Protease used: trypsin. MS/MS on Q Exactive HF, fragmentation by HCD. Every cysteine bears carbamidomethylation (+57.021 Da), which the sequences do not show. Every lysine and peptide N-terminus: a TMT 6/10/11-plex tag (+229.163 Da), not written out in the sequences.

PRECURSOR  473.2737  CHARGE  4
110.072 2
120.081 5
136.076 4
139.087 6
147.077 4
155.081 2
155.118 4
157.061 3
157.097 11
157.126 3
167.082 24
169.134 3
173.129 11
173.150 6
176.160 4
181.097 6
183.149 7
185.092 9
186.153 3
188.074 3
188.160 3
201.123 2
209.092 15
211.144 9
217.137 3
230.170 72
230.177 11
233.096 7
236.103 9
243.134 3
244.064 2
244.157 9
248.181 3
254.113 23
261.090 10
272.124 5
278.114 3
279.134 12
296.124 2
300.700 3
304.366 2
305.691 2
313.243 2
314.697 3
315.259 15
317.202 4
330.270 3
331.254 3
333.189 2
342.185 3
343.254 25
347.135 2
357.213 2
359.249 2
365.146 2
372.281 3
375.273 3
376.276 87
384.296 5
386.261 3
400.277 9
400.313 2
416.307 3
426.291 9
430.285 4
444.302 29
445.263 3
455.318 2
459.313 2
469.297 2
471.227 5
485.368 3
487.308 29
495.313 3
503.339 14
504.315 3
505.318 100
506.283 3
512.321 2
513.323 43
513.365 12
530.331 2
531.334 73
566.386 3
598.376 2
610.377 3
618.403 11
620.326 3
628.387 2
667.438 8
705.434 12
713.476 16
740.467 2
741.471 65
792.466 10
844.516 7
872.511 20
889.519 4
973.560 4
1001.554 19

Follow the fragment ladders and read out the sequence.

Neutral precursor mass: 1889.066 Da, from m/z 473.2737 at charge 4+.

Reading the y ions from the C-terminus, with water plus a proton (19.018) as the start:
y1 376.276: +357.258 = K(+229.16)
y2 505.318: +129.042 = E
y3 618.403: +113.085 = L/I
y4 705.434: +87.031 = S
y5 792.466: +87.032 = S
y6 889.519: +97.053 = P
Going from the last y ion to the whole peptide (MH+): 1000.55 = a gap, not read here

b ladder from the N-terminus, baseline proton = 1.007:
b1 343.254: +342.247 = L/I with the terminal +229.16
b2 444.302: +101.048 = T
b3 531.334: +87.032 = S
b4 628.387: +97.053 = P
b5 741.471: +113.084 = L/I
b6 872.511: +131.040 = M
b7 1001.554: +129.043 = E

The spectrum matches ITSPLMEPSSIEK, whose calculated mass is 1889.059 Da. Note that the steps do not separate L from I.

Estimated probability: 0.99
Annotated peaks: SP-CO internal (157.097), SP-H2O internal (167.082), SI-CO internal (173.129), PL-CO internal (183.149), SP internal (185.092), SI internal (201.123), PL internal (211.144), cleaved tag (230.170), ME-CO internal (233.096), IE internal (243.134), y2-H2O(2+) (244.157), PSS-H2O internal (254.113), ME internal (261.090), PSS internal (272.124), y3-H2O(2+) (300.700), a1 (315.259), PLM internal (342.185), b1 (343.254), y1-NH3 (359.249), y1 (376.276), a2 (416.307), b2-H2O (426.291), b2 (444.302), y6(2+) (445.263), PLME internal (471.227), y2-H2O (487.308), a3 (503.339), y2 (505.318), b3-H2O (513.323), b3 (531.334), b4-H2O (610.377), y3 (618.403), b4 (628.387), y4 (705.434), a5 (713.476), b5 (741.471), y5 (792.466), a6 (844.516), b6 (872.511), y6 (889.519), a7 (973.560), b7 (1001.554)